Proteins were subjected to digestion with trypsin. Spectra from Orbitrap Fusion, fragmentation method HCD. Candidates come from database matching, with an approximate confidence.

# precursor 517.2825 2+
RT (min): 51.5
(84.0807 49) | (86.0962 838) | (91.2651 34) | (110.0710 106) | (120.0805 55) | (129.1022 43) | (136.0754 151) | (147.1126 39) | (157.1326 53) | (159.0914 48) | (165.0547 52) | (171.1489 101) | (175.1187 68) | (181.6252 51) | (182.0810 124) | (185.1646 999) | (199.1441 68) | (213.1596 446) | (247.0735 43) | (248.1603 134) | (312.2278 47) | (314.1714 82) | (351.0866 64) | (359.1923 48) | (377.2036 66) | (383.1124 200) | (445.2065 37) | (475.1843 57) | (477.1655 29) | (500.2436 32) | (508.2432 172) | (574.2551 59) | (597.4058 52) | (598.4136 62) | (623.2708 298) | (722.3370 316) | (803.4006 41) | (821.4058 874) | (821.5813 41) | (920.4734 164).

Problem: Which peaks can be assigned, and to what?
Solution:
147.1126 → y1
248.1603 → y2
377.2036 → y3
508.2432 → y4
623.2708 → y5
722.3370 → y6
821.4058 → y7
920.4734 → y8
213.1596 → b2
312.2278 → b3
129.1022 → y1-H2O
359.1923 → y3-H2O
803.4006 → y7-H2O
185.1646 → a2
171.1489 → int. VV-CO
199.1441 → int. VV
247.0735 → int. DM
314.1714 → int. VVD
475.1843 → int. VDME
477.1655 → int. DMET
84.0807 → imm(K-NH3)
86.0962 → imm(L/I)

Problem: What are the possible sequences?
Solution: IVVVDMETK (firm, 99%)

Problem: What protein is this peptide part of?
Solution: Protein VACUOLELESS1 (VCL1, Q93VQ0), residues 264 to 272 (shared; other genes: 2).

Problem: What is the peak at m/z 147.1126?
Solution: m/z 147.1126 is due to y1, that is, the last residue (K), charge 1+.

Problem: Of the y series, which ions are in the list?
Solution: y1, y2, y3, y4, y5, y6, y7 and y8.

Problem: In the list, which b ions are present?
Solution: b2 and b3.